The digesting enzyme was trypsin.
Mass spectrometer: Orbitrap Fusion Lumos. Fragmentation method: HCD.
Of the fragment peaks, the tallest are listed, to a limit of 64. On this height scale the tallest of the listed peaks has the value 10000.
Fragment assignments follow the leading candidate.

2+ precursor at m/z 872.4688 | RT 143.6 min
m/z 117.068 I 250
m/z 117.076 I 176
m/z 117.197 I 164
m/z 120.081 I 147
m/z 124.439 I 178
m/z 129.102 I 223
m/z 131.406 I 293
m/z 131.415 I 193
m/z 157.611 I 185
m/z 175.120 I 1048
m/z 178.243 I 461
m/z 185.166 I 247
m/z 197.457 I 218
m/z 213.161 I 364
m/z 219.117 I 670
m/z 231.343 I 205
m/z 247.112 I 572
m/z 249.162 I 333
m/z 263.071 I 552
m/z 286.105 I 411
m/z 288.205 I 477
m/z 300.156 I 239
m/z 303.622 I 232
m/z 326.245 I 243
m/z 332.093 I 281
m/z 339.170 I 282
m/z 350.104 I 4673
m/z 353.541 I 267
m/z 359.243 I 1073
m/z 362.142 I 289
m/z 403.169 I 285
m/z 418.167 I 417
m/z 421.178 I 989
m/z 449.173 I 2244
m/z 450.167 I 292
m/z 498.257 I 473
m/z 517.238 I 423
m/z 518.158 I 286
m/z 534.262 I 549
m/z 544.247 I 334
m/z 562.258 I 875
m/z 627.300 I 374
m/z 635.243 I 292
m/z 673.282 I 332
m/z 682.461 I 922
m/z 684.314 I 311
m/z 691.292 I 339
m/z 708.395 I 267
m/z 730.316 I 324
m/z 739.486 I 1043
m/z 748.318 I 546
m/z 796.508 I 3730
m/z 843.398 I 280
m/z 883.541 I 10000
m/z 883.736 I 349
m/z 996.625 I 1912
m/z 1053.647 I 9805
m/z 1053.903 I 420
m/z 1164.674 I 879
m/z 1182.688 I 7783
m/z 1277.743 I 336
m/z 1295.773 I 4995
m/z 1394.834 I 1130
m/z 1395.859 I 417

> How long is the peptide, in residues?
17 residues long.

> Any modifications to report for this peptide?
Yes. Modification list: oxidation on M3.

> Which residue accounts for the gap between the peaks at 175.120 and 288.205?
The separation is 113.085, consistent with leucine or isoleucine (L/I) at residue mass 113.084.

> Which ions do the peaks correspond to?
ion	m/z
y1	175.120
y2	288.205
y3	359.243
y6	682.461
y7	739.486
y8	796.508
y9	883.541
y10	996.625
y11	1053.647
y12	1182.688
y13	1295.773
y14	1394.834
b3	350.104
b4	449.173
b5	562.258
b7	748.318
y12-H2O	1164.674
b3-CH4SO	286.105
b3-H2O	332.093
b5-CH4SO	498.257
b5-H2O	544.247
b6-CH4SO	627.300
b6-H2O	673.282
b7-H2O	730.316
b8-H2O	843.398
a4	421.178
a5	534.262
int VL-CO	185.166
int VL	213.161
int M[Oxidation]V-CO	219.117
int M[Oxidation]V	247.112
int DM[Oxidation]	263.071
int LEG	300.156
int DM[Oxidation]V	362.142

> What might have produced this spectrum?
SDM[Oxidation]VLEGISGGPLLALR
Estimated confidence: 99%

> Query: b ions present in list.
b3, b4, b5 and b7.

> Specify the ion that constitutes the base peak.
mz=883.541; ion=y9; description=the last 9 residues (SGGPLLALR), charge 1+

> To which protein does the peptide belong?
Probable coatomer subunit beta' (copb-2, Q20168), residues 429 to 445.